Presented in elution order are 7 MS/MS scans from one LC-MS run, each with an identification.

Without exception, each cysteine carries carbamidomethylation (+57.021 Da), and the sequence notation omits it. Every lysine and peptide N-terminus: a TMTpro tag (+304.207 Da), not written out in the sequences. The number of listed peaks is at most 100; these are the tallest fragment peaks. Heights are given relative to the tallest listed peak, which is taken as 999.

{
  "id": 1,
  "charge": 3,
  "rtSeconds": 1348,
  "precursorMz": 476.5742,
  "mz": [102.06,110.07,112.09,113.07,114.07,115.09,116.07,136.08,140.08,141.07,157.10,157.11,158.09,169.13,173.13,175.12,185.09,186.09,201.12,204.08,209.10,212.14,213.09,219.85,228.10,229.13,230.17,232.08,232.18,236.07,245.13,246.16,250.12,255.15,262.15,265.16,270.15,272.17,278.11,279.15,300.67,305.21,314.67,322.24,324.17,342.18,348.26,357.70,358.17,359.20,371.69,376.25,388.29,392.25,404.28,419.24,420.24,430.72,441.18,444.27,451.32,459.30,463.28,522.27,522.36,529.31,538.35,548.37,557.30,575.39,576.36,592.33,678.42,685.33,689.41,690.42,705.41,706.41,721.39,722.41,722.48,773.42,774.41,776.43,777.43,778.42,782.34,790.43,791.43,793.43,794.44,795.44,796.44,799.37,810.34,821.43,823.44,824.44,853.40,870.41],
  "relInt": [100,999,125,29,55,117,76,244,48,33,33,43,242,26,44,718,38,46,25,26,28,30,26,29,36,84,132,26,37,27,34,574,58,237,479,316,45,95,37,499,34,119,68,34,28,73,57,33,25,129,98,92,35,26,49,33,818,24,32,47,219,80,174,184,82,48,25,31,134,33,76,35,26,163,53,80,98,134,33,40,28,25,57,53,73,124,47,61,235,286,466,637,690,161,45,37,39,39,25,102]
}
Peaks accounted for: 110.07 [imm(H)], 112.09 [imm(R-NH3)], 136.08 [imm(Y)], 157.10 [int SP-CO], 157.11 [y1-H2O], 158.09 [y1-NH3], 175.12 [y1], 185.09 [int SP], 186.09 [int AN], 209.10 [int HA], 250.12 [int NY-CO], 255.15 [y2-NH3], 270.15 [b2-H2O²⁺], 272.17 [y2], 278.11 [int NY], 279.15 [b2²⁺], 305.21 [cleaved tag], 314.67 [b3²⁺], 342.18 [y3-NH3], 359.20 [y3], 371.69 [b4²⁺], 392.25 [a1], 420.24 [b1], 441.18 [int NYY], 522.27 [y4], 529.31 [a2], 557.30 [b2], 685.33 [y5], 782.34 [y6-NH3], 799.37 [y6], 870.41 [y7]
Interpretation: DHANYYSPR picked at isotope +1
Posterior probability: 99%
Chemical formula: C57[13C]7H92N16[15N]2O19

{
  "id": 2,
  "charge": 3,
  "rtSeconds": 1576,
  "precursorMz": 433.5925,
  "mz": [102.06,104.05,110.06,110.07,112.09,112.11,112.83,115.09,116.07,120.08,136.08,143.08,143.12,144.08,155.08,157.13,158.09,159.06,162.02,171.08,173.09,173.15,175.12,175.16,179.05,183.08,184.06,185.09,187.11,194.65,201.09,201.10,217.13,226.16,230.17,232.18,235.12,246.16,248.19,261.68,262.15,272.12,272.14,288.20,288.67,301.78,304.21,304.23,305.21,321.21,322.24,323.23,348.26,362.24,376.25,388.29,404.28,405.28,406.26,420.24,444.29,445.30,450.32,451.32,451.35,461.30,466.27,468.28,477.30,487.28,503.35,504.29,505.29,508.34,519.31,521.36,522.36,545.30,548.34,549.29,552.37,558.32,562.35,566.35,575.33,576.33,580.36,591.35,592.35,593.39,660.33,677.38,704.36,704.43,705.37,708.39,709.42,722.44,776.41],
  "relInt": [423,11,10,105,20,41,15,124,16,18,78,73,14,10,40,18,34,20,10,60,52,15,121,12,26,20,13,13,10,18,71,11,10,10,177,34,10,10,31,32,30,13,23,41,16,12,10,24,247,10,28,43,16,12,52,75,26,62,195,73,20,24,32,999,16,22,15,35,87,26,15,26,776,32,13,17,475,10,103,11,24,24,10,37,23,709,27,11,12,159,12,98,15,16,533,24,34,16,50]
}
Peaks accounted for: 102.06 [imm(E)], 115.09 [int AA-CO], 143.08 [int AA], 173.09 [int AE-CO], 183.08 [int AE-H2O], 201.09 [int AE], 226.16 [y1²⁺], 261.68 [y2²⁺], 272.12 [int AAE], 305.21 [cleaved tag], 406.26 [a1], 451.32 [y1], 477.30 [a2], 487.28 [b2-H2O], 505.29 [b2], 522.36 [y2], 548.34 [a3], 558.32 [b3-H2O], 576.33 [b3], 593.39 [y3], 677.38 [a4], 705.37 [b4], 722.44 [y4], 776.41 [b5]
Interpretation: EAAEAAK picked at isotope +1
Posterior probability: 95%
Chemical formula: C44[13C]14H98N10[15N]4O18

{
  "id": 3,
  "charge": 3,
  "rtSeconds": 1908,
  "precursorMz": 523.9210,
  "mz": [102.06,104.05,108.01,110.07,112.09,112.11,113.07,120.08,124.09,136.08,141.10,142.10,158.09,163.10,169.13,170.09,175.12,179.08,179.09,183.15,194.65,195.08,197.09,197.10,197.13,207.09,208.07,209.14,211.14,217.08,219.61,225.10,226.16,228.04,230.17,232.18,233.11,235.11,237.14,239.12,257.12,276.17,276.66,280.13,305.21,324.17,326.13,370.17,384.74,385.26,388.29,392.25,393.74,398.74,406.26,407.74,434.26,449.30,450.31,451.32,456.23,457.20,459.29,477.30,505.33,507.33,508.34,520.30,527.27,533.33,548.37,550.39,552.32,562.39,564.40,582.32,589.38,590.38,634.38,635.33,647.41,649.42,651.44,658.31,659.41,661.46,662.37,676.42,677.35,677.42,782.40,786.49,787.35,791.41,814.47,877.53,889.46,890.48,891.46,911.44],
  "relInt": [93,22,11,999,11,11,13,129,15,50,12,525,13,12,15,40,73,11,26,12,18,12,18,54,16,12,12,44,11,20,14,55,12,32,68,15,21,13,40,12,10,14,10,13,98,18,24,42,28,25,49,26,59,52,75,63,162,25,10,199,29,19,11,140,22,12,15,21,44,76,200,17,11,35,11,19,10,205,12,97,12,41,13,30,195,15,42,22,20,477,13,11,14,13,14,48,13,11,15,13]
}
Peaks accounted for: 102.06 [imm(E)], 104.05 [imm(M)], 110.07 [imm(H)], 112.09 [imm(R-NH3)], 120.08 [imm(F)], 158.09 [y1-NH3], 175.12 [y1], 219.61 [y4-H2O²⁺], 305.21 [cleaved tag], 392.25 [b1], 456.23 [y4], 520.30 [b2], 527.27 [y5], 635.33 [b3], 658.31 [y6], 782.40 [b4], 787.35 [y7], 911.44 [b5]
Interpretation: SQDFEMAGSHR picked at isotope +1
Posterior probability: 90%
Chemical formula: C59[13C]7H102N18[15N]2O22S

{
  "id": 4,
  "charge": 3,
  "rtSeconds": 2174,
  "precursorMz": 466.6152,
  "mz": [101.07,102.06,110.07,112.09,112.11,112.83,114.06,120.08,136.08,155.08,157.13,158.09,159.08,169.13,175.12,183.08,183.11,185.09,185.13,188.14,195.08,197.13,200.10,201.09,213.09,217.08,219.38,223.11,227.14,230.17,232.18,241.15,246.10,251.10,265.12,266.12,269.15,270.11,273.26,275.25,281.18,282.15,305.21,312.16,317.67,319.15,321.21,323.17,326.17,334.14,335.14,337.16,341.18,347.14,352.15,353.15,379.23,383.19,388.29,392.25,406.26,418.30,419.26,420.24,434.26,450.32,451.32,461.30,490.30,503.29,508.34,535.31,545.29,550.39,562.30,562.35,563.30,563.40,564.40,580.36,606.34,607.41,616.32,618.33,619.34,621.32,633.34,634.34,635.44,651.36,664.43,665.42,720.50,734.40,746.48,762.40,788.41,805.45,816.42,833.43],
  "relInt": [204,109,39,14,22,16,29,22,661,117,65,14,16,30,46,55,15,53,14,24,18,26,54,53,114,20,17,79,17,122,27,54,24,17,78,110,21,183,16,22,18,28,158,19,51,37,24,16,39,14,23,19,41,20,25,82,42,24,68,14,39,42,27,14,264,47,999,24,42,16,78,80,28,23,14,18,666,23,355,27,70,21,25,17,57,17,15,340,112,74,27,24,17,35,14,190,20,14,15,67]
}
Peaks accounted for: 101.07 [imm(Q)], 102.06 [imm(E)], 157.13 [int AI-CO], 183.08 [int EA-H2O], 185.13 [int AI], 200.10 [int AQ], 201.09 [int EA], 305.21 [cleaved tag], 406.26 [a1], 434.26 [b1], 451.32 [y1], 535.31 [a2], 545.29 [b2-H2O], 563.30 [b2], 564.40 [y2], 606.34 [a3], 616.32 [b3-H2O], 634.34 [b3], 635.44 [y3], 734.40 [a4], 762.40 [b4], 833.43 [b5]
Interpretation: EEAQAIK picked at isotope +1
Posterior probability: 99%
Chemical formula: C49[13C]14H107N11[15N]4O19

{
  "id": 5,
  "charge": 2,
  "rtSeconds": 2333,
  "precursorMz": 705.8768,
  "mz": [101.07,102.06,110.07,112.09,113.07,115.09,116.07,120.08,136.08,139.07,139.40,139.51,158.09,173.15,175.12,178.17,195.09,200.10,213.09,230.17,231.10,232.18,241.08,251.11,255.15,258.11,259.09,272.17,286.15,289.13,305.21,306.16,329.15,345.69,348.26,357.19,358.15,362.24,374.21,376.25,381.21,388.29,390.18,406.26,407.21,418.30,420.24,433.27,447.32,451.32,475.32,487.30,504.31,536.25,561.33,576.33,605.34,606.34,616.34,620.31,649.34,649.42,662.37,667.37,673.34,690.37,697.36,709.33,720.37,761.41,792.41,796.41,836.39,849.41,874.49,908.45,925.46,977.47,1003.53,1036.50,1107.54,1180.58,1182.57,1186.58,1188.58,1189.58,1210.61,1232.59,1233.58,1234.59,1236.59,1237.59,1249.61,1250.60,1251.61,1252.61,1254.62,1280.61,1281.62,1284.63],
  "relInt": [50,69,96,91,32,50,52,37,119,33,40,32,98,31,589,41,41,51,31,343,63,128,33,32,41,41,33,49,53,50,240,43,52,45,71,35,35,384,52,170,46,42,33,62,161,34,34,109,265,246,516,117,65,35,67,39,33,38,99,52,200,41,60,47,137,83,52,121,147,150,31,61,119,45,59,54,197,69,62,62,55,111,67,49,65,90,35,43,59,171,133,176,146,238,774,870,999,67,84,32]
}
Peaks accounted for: 101.07 [imm(Q)], 102.06 [imm(E)], 112.09 [imm(R-NH3)], 158.09 [y1-NH3], 175.12 [y1], 289.13 [y2-NH3], 305.21 [cleaved tag], 306.16 [y2], 390.18 [y3-NH3], 407.21 [y3], 433.27 [b1], 536.25 [y4], 561.33 [b2], 690.37 [b3], 720.37 [y6], 761.41 [b4], 849.41 [y7], 874.49 [b5], 977.47 [y8], 1003.53 [b6]
Interpretation: QQEALETMR picked at isotope +1
Posterior probability: 99%
Chemical formula: C52[13C]7H101N15[15N]2O20S

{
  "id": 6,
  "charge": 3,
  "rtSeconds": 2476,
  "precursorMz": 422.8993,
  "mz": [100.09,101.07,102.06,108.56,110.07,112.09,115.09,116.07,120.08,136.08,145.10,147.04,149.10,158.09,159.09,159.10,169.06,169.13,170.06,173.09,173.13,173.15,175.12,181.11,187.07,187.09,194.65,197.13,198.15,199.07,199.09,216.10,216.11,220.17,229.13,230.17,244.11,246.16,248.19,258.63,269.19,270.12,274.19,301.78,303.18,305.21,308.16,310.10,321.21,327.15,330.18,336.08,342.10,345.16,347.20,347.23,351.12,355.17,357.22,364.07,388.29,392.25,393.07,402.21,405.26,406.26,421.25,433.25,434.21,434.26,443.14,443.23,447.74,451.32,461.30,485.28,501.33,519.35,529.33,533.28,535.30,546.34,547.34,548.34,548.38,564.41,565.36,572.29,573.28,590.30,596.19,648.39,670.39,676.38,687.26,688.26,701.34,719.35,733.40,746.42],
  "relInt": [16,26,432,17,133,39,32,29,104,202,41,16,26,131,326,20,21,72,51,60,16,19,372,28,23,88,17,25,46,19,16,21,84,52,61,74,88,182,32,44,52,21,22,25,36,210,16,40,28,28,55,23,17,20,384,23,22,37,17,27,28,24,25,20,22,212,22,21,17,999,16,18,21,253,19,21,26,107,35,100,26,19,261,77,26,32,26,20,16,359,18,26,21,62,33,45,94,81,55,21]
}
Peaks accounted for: 102.06 [imm(E)], 112.09 [imm(R-NH3)], 145.10 [int TA-CO], 158.09 [y1-NH3], 159.09 [imm(W)], 169.06 [int EG-H2O], 173.09 [int TA], 175.12 [y1], 187.07 [int EG], 216.11 [int GW-CO], 229.13 [y2-NH3], 244.11 [int GW], 246.16 [y2], 258.63 [y4-NH3²⁺], 305.21 [cleaved tag], 327.15 [int GWT-H2O], 330.18 [y3-NH3], 345.16 [int GWT], 347.20 [y3], 406.26 [a1], 434.26 [b1], 519.35 [a2], 529.33 [b2-H2O], 533.28 [y4], 547.34 [b2], 572.29 [y5-H2O], 573.28 [y5-NH3], 590.30 [y5], 648.39 [a3], 676.38 [b3], 701.34 [y6-H2O], 719.35 [y6], 733.40 [b4]
Interpretation: EIEGWTAR picked at isotope +1
Posterior probability: 99%
Chemical formula: C50[13C]7H89N13[15N]2O17

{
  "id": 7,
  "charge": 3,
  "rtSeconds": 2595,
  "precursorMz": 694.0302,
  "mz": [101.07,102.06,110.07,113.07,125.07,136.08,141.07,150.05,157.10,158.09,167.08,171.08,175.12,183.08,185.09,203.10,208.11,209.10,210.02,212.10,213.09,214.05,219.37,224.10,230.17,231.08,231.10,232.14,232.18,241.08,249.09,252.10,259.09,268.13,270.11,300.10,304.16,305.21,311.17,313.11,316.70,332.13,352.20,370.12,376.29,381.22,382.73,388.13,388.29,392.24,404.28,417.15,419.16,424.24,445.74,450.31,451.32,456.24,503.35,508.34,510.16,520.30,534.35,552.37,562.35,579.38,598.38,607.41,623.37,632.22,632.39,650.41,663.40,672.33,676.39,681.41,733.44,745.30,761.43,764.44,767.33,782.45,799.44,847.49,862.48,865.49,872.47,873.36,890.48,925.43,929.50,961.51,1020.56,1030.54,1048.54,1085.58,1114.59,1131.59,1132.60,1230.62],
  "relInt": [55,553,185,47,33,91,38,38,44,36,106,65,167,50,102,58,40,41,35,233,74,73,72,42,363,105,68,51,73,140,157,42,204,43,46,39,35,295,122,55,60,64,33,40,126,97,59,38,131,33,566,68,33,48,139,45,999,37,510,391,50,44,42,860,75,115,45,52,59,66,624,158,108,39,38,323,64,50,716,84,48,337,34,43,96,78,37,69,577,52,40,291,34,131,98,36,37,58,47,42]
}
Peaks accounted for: 102.06 [imm(E)], 203.10 [int TE-CO], 213.09 [int TE-H2O], 231.08 [int TM[Oxidation]-H2O], 231.10 [int TE], 241.08 [int EE-H2O], 249.09 [int TM[Oxidation]], 259.09 [int EE], 305.21 [cleaved tag], 370.12 [int EEE-H2O], 376.29 [a1], 382.73 [y4-H2O²⁺], 388.13 [int EEE], 404.28 [b1], 451.32 [y1], 456.24 [y5-H2O²⁺], 503.35 [b2], 534.35 [y2-H2O], 552.37 [y2], 632.39 [b3], 663.40 [y3-H2O], 681.41 [y3], 733.44 [a4], 761.43 [b4], 764.44 [y4-H2O], 782.45 [y4], 862.48 [a5], 865.49 [y5-CH4SO], 872.47 [b5-H2O], 890.48 [b5], 929.50 [y5], 961.51 [b6], 1030.54 [y6], 1048.54 [b7], 1131.59 [b8-H2O]
Interpretation: VVEEEASTM[Oxidation]TETK picked at isotope +2
Posterior probability: 99%
Chemical formula: C75[13C]14H150N16[15N]4O33S

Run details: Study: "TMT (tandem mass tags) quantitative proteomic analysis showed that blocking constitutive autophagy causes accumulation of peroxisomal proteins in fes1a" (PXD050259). Sample species: Arabidopsis thaliana. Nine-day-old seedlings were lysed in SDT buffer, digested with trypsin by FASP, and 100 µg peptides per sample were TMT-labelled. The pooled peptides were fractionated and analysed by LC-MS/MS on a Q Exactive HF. Recorded for this sample: material: seedlings; medium: MS solid medium. Protease for the digest: trypsin. Data were collected with HCD fragmentation on Q Exactive HF.